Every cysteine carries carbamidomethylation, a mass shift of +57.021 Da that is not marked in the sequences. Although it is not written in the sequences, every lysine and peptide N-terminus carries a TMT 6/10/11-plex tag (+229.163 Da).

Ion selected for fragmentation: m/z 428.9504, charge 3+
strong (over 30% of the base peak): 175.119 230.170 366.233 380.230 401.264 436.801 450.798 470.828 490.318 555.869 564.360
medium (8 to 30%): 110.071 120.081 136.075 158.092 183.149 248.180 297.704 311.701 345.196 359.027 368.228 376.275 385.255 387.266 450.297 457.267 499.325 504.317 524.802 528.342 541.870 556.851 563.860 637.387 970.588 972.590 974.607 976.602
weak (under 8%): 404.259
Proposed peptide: DVKVPLR, confident
Theoretical neutral mass: 1283.8331 Da | Backbone bonds with an ion: 5 of 6 | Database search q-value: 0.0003 | From protein: Spermidine synthase-like protein (CTHT_0062570, G0SE62) | Position in protein: 255-261 | Species: Chaetomium thermophilum | Measured neutral mass: 1283.829 Da | Order not shown by the fragments: V2-K3
Fragment ions: 450.798 = b4²⁺, 175.119 = y1, 401.264 = b3²⁺, 230.170 = tag ion, 470.828 = y6²⁺, 490.318 = b5-H2O²⁺, 555.869 = b6²⁺, 345.196 = b1, 368.228 = y3-NH3, 385.255 = y3, 499.325 = b5²⁺, 158.092 = y1-NH3

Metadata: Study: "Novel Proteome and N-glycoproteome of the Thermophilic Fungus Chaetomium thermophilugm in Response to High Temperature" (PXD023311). In terms of species, the sample is from Thermochaetoides thermophila. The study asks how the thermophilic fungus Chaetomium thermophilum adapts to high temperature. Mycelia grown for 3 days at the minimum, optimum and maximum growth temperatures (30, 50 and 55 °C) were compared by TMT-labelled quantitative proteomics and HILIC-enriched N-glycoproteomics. Recorded for this sample: strain: CGMCC 3.17990; material: mycelium; medium: CCM medium; time: 3 days growth; temperature: 30, 50 and 55 °C mixed in one TMT set; fraction: 18. Digestion of the proteins employed trypsin. Fragment spectra were generated by HCD and measured on Q Exactive Plus.